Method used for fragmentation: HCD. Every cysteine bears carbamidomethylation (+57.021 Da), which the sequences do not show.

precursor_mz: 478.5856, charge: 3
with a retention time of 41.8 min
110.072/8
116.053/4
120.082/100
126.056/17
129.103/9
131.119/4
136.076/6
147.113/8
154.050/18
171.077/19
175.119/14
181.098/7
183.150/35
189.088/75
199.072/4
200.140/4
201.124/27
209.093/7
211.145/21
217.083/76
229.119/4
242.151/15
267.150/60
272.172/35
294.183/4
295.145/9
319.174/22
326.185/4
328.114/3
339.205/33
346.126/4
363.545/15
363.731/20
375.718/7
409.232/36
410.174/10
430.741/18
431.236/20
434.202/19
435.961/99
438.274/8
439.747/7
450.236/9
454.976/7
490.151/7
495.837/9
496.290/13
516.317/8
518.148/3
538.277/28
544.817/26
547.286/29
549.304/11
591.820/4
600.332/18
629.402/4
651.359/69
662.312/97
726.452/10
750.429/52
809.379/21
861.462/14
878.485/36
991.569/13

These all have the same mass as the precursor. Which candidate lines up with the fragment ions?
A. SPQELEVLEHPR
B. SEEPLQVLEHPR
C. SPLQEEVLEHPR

B
Match counts for b and y ions: 8 for A, 15 for B and 8 for C.

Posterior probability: 99%
Fragment ions: 175.12 (y1); 272.17 (y2); 409.23 (y3); 538.28 (y4); 651.36 (y5); 326.19 (y5^2); 750.43 (y6); 375.72 (y6^2); 878.49 (y7); 439.75 (y7^2); 991.57 (y8); 496.29 (y8^2); 544.82 (y9^2); 363.55 (y9^3); 217.08 (b2); 346.13 (b3); 861.46 (y7-NH3); 430.74 (y7-H2O^2); 431.24 (y7-NH3^2); 600.33 (y10-H2O^2); 199.07 (b2-H2O); 328.11 (b3-H2O); 189.09 (a2); 183.15 (internal PL-CO); 211.15 (internal PL); 242.15 (internal LQ); 339.21 (internal PLQ); 438.27 (internal PLQV); 110.07 (imm(H))